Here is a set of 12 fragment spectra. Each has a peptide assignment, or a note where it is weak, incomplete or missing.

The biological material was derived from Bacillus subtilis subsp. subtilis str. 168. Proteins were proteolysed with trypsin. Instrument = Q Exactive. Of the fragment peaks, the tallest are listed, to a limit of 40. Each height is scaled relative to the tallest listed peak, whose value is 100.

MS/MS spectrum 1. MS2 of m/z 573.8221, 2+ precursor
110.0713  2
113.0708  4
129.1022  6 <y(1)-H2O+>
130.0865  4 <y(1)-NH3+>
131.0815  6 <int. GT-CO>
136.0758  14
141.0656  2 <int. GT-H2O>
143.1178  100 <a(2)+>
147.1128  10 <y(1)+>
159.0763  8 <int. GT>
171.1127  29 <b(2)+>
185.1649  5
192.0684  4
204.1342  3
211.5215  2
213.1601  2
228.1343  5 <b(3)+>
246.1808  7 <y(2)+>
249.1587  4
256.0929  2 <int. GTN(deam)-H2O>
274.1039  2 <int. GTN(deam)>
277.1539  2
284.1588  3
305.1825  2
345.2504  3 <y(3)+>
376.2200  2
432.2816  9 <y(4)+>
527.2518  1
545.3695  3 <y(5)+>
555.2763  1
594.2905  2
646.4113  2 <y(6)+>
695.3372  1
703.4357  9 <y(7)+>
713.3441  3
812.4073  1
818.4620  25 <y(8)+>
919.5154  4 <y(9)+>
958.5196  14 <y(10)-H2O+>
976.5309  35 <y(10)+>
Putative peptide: AVGTN(deam)GTLSVVK [almost certain, 99%]
Source protein: 33 kDa chaperonin (hslO, P37565)
Position in protein: 109-120
Protein's organism: Bacillus subtilis

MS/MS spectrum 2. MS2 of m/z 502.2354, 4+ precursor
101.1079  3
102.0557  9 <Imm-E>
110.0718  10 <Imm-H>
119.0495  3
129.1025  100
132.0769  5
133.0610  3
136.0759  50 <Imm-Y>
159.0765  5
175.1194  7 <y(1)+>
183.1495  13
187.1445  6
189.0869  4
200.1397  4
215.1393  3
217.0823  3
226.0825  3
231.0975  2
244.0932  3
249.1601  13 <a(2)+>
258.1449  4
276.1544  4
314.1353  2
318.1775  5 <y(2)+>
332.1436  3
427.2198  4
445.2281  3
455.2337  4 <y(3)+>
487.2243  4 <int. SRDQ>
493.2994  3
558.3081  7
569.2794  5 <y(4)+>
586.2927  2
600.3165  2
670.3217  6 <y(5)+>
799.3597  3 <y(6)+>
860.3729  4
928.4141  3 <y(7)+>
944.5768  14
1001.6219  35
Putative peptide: YISRDQVSEEETNHE(me)R [about even, 40%]

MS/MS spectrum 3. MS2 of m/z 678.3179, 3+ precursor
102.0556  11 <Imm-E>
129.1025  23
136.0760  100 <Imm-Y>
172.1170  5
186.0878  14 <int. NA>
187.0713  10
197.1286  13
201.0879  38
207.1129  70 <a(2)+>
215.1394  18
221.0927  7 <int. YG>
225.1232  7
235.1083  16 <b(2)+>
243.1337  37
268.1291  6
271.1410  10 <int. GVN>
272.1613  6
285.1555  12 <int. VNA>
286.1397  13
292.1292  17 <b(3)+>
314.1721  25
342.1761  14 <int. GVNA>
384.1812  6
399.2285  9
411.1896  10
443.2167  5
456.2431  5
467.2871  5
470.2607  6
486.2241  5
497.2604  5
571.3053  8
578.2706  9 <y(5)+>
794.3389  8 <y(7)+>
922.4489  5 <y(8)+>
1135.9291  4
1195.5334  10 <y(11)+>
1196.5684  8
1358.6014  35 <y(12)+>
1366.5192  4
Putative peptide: AYGVNAVYGTDKSESAMNR [highly likely, 90%]
Source protein: NAD-dependent malic enzyme 1 (mleA, P54572)
Position in protein: 281-299
Protein's organism: Bacillus subtilis

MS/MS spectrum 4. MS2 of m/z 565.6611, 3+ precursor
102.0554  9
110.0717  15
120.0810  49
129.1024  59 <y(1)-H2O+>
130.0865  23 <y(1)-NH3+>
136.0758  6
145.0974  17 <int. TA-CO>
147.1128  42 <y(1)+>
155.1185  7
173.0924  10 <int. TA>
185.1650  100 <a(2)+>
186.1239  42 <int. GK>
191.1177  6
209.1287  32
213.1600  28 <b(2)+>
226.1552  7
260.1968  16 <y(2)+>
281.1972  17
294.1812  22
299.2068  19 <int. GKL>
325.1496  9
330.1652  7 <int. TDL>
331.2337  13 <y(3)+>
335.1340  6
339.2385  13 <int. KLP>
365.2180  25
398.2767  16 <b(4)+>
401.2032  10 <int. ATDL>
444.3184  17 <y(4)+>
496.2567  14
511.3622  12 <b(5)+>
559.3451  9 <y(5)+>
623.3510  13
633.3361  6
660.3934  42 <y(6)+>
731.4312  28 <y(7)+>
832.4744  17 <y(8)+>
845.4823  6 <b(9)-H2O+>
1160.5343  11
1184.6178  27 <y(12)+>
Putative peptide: LVGKLPN(-nh3)GTTATDLALK [more likely than not, 70%]

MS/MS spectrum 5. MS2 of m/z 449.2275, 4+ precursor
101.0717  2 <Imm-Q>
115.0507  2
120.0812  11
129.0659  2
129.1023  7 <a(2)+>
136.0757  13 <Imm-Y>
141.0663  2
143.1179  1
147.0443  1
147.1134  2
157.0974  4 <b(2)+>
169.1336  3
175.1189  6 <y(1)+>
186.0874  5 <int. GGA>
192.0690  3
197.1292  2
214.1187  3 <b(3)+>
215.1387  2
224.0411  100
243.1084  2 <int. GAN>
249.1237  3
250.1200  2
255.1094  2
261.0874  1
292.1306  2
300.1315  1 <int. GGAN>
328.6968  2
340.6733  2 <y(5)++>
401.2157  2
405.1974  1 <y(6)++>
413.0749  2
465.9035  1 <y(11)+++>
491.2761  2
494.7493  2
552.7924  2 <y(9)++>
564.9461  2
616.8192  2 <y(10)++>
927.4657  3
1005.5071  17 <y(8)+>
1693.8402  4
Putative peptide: VGGANYQVPVEVRPER and an aluminium ion in place of three protons (+23.958 Da), position not fixed by the fragments [highly likely, 90%]
Source protein: Small ribosomal subunit protein uS7 (rpsG, P21469)
Position in protein: 80-95
Protein's organism: Bacillus subtilis

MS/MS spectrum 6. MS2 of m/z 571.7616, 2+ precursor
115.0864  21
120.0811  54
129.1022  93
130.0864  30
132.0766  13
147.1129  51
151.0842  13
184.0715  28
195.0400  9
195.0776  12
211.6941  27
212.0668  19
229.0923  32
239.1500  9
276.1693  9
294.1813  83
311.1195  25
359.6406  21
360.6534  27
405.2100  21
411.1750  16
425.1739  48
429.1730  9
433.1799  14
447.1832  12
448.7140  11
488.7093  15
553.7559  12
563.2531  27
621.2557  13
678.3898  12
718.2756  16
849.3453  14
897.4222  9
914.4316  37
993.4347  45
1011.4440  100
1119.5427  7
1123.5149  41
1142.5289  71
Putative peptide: unidentified

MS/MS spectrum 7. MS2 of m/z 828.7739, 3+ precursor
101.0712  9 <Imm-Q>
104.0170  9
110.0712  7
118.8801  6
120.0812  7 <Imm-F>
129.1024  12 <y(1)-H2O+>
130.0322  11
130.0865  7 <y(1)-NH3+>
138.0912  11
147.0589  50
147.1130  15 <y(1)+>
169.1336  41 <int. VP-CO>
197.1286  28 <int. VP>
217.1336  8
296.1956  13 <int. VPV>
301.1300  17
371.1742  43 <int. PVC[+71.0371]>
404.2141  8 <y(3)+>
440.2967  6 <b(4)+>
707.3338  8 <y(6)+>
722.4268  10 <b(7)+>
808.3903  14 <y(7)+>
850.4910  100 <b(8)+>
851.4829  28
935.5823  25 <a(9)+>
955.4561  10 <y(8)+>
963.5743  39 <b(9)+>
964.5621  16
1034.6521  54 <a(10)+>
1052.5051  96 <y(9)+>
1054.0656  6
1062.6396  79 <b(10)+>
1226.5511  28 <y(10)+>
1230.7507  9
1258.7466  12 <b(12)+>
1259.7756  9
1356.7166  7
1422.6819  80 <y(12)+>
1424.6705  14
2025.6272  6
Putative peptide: IGIRPGQQIVPVC[+71.0371]PFTTMANE[+14.0157]K [about even, 40%]

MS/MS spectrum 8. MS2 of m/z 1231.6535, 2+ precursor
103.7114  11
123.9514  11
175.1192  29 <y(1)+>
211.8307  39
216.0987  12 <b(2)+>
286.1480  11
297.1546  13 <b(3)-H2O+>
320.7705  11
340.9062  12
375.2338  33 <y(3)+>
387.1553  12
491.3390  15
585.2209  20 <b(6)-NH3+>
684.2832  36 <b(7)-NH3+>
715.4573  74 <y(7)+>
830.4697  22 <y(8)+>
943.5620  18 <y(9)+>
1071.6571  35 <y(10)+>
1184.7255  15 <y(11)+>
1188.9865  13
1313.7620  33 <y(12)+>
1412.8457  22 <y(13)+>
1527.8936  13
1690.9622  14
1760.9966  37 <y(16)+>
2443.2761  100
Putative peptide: QSVGDDVAYNVELKIDGLAVSLR isolated at M+1 [almost certain, 98%]
Source protein: DNA ligase (ligA, O31498)
Position in protein: 102-124
Protein's organism: Bacillus subtilis

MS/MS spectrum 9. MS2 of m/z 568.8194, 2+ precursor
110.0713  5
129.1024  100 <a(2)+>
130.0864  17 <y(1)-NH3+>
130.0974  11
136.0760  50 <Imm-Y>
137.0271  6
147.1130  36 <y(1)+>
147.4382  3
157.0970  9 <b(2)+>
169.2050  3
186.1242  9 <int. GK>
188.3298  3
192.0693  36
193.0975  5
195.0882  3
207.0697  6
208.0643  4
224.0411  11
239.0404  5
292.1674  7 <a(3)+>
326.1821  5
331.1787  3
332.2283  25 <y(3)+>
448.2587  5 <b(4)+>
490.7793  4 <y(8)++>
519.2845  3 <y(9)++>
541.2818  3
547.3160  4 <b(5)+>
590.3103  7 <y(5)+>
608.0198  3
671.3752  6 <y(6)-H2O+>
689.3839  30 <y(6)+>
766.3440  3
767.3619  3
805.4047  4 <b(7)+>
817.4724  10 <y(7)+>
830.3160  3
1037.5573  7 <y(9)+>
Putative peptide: VGYKVE(me)DGKK [about even, 55%] / VGYKVED(me)GKK [less likely, 35%]
The site of the modification is ambiguous.
Source protein: Large ribosomal subunit protein uL24 (rplX, P0CI78)
Position in protein: 81-90
Protein's organism: Bacillus subtilis

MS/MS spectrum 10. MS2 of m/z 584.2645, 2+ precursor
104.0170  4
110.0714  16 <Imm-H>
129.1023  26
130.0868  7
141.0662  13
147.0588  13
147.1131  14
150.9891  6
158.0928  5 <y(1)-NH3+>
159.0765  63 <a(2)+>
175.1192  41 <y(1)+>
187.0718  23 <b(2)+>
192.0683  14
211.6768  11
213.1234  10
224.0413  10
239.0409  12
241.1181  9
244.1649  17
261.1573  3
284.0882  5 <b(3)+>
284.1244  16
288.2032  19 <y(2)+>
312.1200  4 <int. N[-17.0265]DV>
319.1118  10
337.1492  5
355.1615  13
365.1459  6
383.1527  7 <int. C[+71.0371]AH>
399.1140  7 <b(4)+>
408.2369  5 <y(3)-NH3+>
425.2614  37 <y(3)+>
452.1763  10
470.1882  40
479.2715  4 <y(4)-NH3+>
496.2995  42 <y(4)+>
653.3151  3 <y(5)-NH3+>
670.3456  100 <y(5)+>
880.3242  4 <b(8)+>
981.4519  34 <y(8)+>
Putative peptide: DAN[-17.0265]DVC[+71.0371]AHIR [about even, 40%]

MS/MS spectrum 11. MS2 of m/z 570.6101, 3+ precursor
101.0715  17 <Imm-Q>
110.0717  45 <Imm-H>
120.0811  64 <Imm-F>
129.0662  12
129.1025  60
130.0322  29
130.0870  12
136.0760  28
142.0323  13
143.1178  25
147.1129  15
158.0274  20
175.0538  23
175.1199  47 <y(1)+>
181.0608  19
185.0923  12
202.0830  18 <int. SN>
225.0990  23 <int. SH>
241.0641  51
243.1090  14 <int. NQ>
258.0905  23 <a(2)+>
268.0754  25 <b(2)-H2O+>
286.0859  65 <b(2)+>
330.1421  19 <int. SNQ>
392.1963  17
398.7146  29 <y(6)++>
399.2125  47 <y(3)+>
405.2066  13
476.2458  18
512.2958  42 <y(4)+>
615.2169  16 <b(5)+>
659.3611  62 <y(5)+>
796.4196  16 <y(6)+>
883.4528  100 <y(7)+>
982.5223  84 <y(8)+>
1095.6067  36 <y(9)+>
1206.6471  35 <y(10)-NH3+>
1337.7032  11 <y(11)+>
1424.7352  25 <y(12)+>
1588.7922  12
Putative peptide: C[+71.0371]Q[-17.0265]SNQIVSHFLSHR [less likely, 35%]

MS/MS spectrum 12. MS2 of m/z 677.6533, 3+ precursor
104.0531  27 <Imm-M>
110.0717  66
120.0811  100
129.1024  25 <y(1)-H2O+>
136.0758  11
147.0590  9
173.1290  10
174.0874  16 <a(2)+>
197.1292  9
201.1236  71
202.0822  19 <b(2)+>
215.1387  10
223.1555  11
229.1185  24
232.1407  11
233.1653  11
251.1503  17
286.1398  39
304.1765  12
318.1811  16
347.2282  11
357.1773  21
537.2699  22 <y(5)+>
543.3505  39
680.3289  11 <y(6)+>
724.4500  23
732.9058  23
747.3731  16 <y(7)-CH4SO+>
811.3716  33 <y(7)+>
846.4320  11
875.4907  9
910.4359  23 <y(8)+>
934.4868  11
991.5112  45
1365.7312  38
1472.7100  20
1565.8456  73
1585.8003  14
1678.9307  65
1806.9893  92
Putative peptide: NSSTIDALSTMVME(me)GSM(ox)VK [less likely, 35%]